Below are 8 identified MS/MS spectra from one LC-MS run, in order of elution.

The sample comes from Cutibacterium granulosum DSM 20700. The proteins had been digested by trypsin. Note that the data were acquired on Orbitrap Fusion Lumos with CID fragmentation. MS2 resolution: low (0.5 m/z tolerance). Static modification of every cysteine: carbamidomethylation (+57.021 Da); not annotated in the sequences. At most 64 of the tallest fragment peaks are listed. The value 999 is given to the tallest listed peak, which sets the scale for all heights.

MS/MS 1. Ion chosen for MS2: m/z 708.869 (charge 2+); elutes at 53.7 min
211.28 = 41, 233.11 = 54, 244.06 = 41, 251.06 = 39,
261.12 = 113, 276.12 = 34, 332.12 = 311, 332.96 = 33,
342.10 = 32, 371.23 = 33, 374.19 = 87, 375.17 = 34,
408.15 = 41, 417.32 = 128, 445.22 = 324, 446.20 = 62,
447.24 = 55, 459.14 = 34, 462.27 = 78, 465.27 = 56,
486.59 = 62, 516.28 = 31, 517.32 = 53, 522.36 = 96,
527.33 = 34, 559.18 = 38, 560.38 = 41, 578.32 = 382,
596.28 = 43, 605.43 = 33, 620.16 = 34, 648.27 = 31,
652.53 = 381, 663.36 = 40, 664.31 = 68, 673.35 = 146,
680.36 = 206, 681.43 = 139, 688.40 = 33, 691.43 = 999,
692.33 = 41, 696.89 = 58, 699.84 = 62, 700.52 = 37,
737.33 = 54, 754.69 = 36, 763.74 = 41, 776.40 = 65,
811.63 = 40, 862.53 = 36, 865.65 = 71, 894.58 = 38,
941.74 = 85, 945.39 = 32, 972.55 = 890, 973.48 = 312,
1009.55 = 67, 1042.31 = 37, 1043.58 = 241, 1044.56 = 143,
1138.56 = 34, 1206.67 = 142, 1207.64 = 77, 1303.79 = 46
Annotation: 462.27 (y4), 648.27 (y5), 776.40 (y6), 972.55 (y8), 1043.58 (y9), 522.36 (y9^2), 1206.67 (y10), 1303.79 (y11), 652.53 (y11^2), 211.28 (b2), 374.19 (b3), 445.22 (b4), 1009.55 (b9-NH3), 417.32 (a4), 446.20 (b4 iso1), 973.48 (y8 iso1), 1044.56 (y9 iso1), 1207.64 (y10 iso1)
Proposed sequence: IPYAPVQWATDR
Confidence: 0.99
Mods: none | Calculated mass: 1415.7197 Da | Bonds covered: 7 of 11 | Organism: Cutibacterium granulosum | Precursor neutral mass: 1415.723 Da | Residues the ladder does not order: P5-V6, A9-R12

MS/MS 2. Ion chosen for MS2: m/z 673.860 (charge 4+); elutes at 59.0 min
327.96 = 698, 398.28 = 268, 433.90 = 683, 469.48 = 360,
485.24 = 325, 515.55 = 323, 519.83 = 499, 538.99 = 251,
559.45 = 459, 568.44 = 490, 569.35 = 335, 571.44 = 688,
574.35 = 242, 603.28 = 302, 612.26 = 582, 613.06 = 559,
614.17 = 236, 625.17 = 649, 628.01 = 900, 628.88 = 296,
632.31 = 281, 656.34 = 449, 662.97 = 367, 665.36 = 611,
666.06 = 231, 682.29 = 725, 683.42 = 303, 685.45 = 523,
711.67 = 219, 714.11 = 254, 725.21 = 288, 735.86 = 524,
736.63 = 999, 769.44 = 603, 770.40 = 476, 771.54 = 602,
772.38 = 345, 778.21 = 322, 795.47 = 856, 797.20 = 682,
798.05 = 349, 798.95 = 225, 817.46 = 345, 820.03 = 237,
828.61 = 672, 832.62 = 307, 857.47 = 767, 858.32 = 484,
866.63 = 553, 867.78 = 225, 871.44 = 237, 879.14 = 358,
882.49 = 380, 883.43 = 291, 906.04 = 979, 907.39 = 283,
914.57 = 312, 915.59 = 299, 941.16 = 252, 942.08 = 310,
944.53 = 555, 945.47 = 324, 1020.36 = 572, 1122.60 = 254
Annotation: 725.21 (y13^2), 797.20 (y15^2), 832.62 (y16^2), 906.04 (y17^2), 882.49 (b8), 515.55 (b9^2), 1020.36 (b20^2), 769.44 (y6 or b7)
Proposed sequence: RPDEGDVLFAGSSILASHADLRPLR
Confidence: 0.90
Mods: none | Calculated mass: 2691.4093 Da | Bonds covered: 5 of 24 | Organism: Cutibacterium granulosum | Precursor neutral mass: 2691.411 Da | Residues the ladder does not order: R1-L8, G11-S12, S13-D20, L21-R25

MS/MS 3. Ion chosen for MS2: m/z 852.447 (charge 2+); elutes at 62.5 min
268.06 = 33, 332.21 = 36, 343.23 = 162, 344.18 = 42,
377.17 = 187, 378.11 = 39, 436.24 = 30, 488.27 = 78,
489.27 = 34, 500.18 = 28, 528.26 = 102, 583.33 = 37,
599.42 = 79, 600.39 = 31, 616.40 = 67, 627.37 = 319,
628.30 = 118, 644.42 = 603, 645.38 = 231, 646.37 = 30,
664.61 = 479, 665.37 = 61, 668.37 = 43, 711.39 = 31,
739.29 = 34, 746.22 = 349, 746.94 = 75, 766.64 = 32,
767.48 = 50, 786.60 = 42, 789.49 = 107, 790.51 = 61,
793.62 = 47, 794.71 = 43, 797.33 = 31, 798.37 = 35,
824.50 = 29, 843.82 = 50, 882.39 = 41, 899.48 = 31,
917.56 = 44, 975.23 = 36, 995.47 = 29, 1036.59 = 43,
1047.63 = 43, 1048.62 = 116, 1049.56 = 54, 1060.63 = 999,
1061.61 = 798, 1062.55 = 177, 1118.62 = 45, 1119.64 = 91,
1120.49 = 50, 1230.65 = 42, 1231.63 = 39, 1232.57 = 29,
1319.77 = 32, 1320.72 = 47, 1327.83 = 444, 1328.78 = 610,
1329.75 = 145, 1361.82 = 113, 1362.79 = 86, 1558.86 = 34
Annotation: 343.23 (y3), 789.49 (y6), 1060.63 (y9), 1230.65 (y11), 1327.83 (y12), 664.61 (y12^2), 746.22 (y13^2), 377.17 (b3), 644.42 (b6), 1361.82 (b12), 488.27 (y4-H2O), 627.37 (b6-NH3), 995.47 (b10-NH3), 616.40 (a6), 378.11 (b3 iso1), 628.30 (b6-NH3 iso1), 645.38 (b6 iso1), 790.51 (y6 iso1), 1061.61 (y9 iso1), 1231.63 (y11 iso1), 1362.79 (b12 iso1)
Proposed sequence: VNYPGLPSSPWYPVK
Confidence: 0.90
Mods: none | Calculated mass: 1702.8719 Da | Bonds covered: 6 of 14 | Precursor neutral mass: 1702.879 Da | Residues the ladder does not order: V1-N2, G5-L6, P7-S9, P10-Y12, P13-K15

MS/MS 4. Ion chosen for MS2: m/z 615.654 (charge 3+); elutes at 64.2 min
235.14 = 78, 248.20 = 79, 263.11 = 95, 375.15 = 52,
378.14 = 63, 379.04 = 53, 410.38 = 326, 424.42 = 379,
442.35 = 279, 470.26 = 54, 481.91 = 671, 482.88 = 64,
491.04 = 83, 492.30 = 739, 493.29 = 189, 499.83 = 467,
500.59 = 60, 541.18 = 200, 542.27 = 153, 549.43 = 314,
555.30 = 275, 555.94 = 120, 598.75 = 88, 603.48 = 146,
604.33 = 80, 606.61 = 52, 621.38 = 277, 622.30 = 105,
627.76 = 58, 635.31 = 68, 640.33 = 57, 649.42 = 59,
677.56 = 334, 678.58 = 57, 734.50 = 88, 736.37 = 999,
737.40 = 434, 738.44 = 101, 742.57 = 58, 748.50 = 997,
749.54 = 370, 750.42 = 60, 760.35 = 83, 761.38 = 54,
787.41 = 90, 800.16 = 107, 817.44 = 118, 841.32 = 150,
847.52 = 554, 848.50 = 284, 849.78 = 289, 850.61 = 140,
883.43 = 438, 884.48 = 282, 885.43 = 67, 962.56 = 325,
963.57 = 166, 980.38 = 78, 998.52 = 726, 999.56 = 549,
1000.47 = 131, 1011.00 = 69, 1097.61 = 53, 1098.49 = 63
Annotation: 248.20 (y2), 492.30 (y4), 621.38 (y5), 736.37 (y6), 883.43 (y7), 442.35 (y7^2), 998.52 (y8), 499.83 (y8^2), 1097.61 (y9), 549.43 (y9^2), 635.31 (b6), 847.52 (b8), 424.42 (b8^2), 962.56 (b9), 481.91 (b9^2), 555.30 (b10^2), 677.56 (b12^2), 849.78 (b15^2), 378.14 (y3-NH3), 748.50 (b7 or y13^2), 493.29 (y4 iso1), 622.30 (y5 iso1), 737.40 (y6 iso1), 848.50 (b8 iso1), 884.48 (y7 iso1), 963.57 (b9 iso1), 999.56 (y8 iso1)
Proposed sequence: VLHDLGLVDFDEPFTK
Confidence: 0.99
Mods: none | Calculated mass: 1843.9356 Da | Bonds covered: 9 of 15 | Organism: Cutibacterium granulosum | Precursor neutral mass: 1843.940 Da | Residues the ladder does not order: V1-G6, P13-F14

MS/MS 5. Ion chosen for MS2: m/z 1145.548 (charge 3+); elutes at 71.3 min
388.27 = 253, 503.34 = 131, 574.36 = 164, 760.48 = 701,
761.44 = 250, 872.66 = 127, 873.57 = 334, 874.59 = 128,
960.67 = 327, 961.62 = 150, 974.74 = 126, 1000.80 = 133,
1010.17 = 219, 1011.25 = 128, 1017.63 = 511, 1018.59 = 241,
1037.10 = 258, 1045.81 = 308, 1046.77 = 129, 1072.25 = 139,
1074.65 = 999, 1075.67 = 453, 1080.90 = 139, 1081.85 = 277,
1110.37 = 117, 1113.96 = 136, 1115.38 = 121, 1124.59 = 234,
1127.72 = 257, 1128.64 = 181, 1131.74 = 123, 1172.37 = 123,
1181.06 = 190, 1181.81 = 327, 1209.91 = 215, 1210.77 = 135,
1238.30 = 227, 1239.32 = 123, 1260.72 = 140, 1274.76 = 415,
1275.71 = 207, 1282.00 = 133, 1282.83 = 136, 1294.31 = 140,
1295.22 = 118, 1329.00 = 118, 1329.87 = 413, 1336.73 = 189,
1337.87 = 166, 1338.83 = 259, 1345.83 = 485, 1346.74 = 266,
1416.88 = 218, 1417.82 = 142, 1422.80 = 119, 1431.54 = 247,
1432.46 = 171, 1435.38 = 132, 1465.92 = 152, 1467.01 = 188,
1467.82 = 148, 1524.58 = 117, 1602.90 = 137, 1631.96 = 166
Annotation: 388.27 (y4), 503.34 (y5), 760.48 (y7), 873.57 (y8), 960.67 (y9), 1017.63 (y10), 1074.65 (y11), 1274.76 (y13), 1345.83 (y14), 1416.88 (y15), 1602.90 (y17), 1260.72 (b12), 974.74 (b18^2), 1010.17 (b19^2), 1045.81 (b20^2), 1181.06 (b23^2), 1209.91 (b24^2), 1238.30 (b25^2), 1282.00 (b26^2), 1467.01 (b29^2), 1524.58 (b30^2), 1072.25 (b21-H2O^2), 1172.37 (b23-H2O^2), 574.36 (y6 or b6), 1431.54 (y28^2 or b28^2), 761.44 (y7 iso1), 874.59 (y8 iso1), 961.62 (y9 iso1), 1018.59 (y10 iso1), 1075.67 (y11 iso1), 1275.71 (y13 iso1), 1346.74 (y14 iso1), 1417.82 (y15 iso1)
Proposed sequence: MQTGVGRPQFSAVLECADAAAEAGGSIWADGGVR
Confidence: 0.90
Mods: only the fixed ones | Calculated mass: 3433.6143 Da | Bonds covered: 13 of 33 | Precursor neutral mass: 3433.622 Da | Residues the ladder does not order: M1-A12, V13-A17, E22-A23, W28-A29, G31-R34

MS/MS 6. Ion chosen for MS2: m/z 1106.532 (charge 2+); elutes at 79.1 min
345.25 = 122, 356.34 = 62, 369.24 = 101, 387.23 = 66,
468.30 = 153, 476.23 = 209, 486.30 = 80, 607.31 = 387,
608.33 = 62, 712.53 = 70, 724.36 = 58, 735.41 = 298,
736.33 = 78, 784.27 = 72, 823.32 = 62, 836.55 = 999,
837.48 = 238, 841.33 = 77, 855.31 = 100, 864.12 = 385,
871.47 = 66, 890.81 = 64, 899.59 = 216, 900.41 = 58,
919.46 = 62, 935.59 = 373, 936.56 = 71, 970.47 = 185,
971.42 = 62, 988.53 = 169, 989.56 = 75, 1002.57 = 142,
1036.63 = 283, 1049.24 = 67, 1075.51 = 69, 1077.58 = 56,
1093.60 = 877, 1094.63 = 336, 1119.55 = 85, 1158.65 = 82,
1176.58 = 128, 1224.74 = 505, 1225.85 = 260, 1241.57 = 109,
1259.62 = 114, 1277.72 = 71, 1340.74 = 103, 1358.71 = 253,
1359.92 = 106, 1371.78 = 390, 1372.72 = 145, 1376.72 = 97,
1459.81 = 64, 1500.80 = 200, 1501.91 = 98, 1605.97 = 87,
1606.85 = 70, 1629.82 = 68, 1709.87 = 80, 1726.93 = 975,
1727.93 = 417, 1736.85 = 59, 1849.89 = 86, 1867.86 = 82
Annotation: 345.25 (y3), 476.23 (y4), 607.31 (y5), 735.41 (y6), 836.55 (y7), 935.59 (y8), 1036.63 (y9), 1093.60 (y10), 1224.74 (y11), 1371.78 (y12), 1500.80 (y13), 1629.82 (y14), 1726.93 (y15), 864.12 (y15^2), 899.59 (y16^2), 486.30 (b5), 712.53 (b7), 841.33 (b8), 988.53 (b9), 1119.55 (b10), 1176.58 (b11), 1277.72 (b12), 1376.72 (b13), 1605.97 (b15), 1736.85 (b16), 1867.86 (b17), 1075.51 (y10-H2O), 1709.87 (y15-NH3), 468.30 (b5-H2O), 823.32 (b8-H2O), 970.47 (b9-H2O), 1158.65 (b11-H2O), 1259.62 (b12-H2O), 1358.71 (b13-H2O), 1459.81 (b14-H2O), 1849.89 (b17-H2O), 387.23 (a4), 608.33 (y5 iso1), 736.33 (y6 iso1), 837.48 (y7 iso1), 936.56 (y8 iso1), 971.42 (b9-H2O iso1), 989.56 (b9 iso1), 1094.63 (y10 iso1), 1225.85 (y11 iso1), 1372.72 (y12 iso1), 1501.91 (y13 iso1), 1606.85 (b15 iso1), 1727.93 (y15 iso1)
Proposed sequence: VTVDAPEEFMGTVTQMMGLR
Confidence: 0.99
Mods: none | Calculated mass: 2211.0374 Da | Bonds covered: 14 of 19 | Organism: Cutibacterium granulosum | Precursor neutral mass: 2211.049 Da | Residues the ladder does not order: V1-D4, G18-R20

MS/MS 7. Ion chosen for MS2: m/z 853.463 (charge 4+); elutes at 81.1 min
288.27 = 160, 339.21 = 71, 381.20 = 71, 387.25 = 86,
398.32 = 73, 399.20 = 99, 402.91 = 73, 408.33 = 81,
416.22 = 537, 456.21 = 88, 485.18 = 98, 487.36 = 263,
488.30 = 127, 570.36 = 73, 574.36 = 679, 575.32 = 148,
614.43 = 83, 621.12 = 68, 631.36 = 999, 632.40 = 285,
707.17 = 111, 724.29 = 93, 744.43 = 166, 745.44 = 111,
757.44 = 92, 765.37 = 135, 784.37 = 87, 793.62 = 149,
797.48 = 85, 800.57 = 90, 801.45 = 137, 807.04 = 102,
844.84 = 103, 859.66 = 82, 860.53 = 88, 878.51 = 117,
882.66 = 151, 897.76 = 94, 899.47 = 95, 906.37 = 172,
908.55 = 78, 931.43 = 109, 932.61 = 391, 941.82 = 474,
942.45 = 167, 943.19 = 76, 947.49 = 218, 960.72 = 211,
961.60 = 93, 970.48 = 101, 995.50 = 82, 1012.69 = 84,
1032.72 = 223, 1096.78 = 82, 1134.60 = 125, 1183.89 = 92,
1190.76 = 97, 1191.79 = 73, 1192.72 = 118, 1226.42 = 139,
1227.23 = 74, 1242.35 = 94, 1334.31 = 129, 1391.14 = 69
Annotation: 288.27 (y2), 416.22 (y3), 487.36 (y4), 574.36 (y5), 631.36 (y6), 744.43 (y7), 399.20 (b4), 757.44 (b15^2), 906.37 (b18^2), 941.82 (b19^2), 1134.60 (b23^2), 1190.76 (b24^2), 1226.42 (b25^2), 1334.31 (b27^2), 1391.14 (b28^2), 398.32 (y3-H2O), 1032.72 (y21-H2O^2), 381.20 (b4-H2O), 932.61 (b19-H2O^2), 575.32 (y5 iso1), 632.40 (y6 iso1)
Proposed sequence: SVIVAPGNDHEPIALALLAGAEQLATDLGSAQLR
Confidence: 0.90
Mods: none | Calculated mass: 3409.8205 Da | Bonds covered: 13 of 33 | Organism: Cutibacterium granulosum | Precursor neutral mass: 3409.823 Da | Residues the ladder does not order: S1-V4, A5-L15, A16-L18, G20-Q23, T26-D27, L33-R34

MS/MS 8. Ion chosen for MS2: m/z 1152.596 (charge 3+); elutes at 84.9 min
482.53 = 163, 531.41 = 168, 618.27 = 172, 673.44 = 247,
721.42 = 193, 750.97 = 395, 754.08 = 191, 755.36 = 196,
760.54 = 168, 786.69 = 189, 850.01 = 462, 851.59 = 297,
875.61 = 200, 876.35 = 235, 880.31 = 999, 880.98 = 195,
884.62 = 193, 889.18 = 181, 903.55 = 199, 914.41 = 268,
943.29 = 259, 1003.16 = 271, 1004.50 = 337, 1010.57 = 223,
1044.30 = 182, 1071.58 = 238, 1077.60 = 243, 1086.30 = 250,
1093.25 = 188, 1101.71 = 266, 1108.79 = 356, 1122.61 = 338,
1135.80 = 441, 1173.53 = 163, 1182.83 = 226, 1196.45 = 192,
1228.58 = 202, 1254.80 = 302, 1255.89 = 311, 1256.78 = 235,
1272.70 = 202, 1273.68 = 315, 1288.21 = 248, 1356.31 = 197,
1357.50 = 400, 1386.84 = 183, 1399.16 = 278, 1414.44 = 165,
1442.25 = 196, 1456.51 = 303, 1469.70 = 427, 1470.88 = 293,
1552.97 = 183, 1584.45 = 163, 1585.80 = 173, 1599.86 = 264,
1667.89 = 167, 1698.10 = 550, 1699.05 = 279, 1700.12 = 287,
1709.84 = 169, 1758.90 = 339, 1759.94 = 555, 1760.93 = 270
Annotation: 760.54 (y6), 875.61 (y7), 1004.50 (y8), 851.59 (y15^2), 1758.90 (y16), 880.31 (y16^2), 673.44 (b8), 786.69 (b9), 914.41 (b10), 1173.53 (b13), 1272.70 (b14), 1698.10 (b18), 1469.70 (b30^2), 1254.80 (b14-H2O), 1699.05 (b18 iso1)
Proposed sequence: AAGAFGVVIQATSVQVVVGPEADTLAEDIEDLRD
Confidence: 0.90
Mods: none | Calculated mass: 3454.7468 Da | Bonds covered: 11 of 33 | Organism: Cutibacterium granulosum | Precursor neutral mass: 3454.766 Da | Residues the ladder does not order: A1-V8, A11-S13, Q15-V18, P20-A26, I29-E30, D31-D34